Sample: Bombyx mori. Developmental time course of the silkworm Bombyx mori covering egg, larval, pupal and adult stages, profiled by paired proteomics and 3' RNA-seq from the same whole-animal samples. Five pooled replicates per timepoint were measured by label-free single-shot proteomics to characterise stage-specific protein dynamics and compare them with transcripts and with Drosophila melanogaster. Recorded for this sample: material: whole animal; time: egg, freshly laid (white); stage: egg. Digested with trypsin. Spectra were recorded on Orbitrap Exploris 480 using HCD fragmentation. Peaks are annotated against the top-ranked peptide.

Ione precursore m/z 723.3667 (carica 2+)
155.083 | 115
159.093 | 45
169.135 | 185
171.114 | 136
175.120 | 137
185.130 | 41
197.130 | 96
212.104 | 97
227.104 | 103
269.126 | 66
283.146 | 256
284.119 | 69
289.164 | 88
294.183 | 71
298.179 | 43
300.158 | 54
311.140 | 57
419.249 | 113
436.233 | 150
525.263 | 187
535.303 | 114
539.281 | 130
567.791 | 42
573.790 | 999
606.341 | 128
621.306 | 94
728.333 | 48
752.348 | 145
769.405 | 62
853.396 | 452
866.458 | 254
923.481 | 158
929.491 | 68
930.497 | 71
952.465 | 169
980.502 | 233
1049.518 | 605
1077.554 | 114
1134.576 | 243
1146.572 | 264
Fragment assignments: {"175.120": "y1", "419.249": "y3", "621.306": "y5", "752.348": "y6", "853.396": "y7", "952.465": "y8", "1049.518": "y9", "525.263": "y9 2+", "1146.572": "y10", "573.790": "y10 2+", "171.114": "b2", "300.158": "b3", "169.135": "int(PV-CO)", "197.130": "int(PV)", "227.104": "int(EP)", "294.183": "int(PPV)", "298.179": "int(PVT)"}
Potential peptides:
#1 LGEPPVTMSDMLR 99%
Elemental formula: C61H104N16O20S2; Mass error: +9.3 ppm; Matched intensity: 59%; Bonds covered: 9 of 12; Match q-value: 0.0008; Protein: Vacuolar protein sorting-associated protein 4 (VPS4, D0FH76); Taxon: Bombyx mori; Measured neutral mass: 1444.719 Da
Probable co-eluting peptide: FYGPGGPYAVFGGR (2+), giving y3 289.164, b2 311.140, y4 436.233, y5 535.303, y6 606.341, y7 769.405, y8 866.458, y9 923.481, y10 980.502, y11 1077.554, y12 1134.576